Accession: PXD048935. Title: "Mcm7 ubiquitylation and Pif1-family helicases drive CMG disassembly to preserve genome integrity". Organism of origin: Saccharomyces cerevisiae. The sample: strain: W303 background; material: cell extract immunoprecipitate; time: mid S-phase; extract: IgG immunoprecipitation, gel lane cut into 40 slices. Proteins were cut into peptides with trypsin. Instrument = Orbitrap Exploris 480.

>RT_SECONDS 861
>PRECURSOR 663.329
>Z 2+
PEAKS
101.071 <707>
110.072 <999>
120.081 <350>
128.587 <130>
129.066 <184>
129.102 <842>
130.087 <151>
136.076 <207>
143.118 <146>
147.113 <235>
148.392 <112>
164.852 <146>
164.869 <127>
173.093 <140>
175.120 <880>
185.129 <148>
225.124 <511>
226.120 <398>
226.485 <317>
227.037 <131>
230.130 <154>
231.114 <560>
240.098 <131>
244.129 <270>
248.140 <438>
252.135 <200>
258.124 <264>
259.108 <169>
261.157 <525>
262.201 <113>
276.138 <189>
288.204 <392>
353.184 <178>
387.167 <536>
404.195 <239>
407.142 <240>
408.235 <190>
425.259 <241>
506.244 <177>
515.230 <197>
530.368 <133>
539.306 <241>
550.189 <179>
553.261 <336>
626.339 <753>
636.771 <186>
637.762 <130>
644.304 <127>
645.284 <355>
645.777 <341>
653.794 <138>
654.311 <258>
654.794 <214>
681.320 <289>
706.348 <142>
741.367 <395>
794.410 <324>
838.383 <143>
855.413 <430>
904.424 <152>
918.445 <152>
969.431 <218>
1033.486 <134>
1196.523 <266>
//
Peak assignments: a1 at 101.071, Imm-F at 120.081, y1-H2O at 129.102, y1-NH3 at 130.087, Imm-Y at 136.076, y1 at 147.113, y2-NH3 at 244.129, a2 at 248.140, b2-H2O at 258.124, b2-NH3 at 259.108, y2 at 261.157, b2 at 276.138, b3-NH3 at 387.167, b3 at 404.195, b4-NH3 at 515.230, y4 at 553.261, prec-H2O^2+ at 654.311, y5 at 681.320, y6 at 794.410, b7-H2O at 918.445, y8-NH3 at 1033.486
Putative IDs:
#1 QFQQIQYENK | 99%
Formula: C59H88N16O19
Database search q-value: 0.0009
Stretches of unproven order: Q1-F2, Y7-E8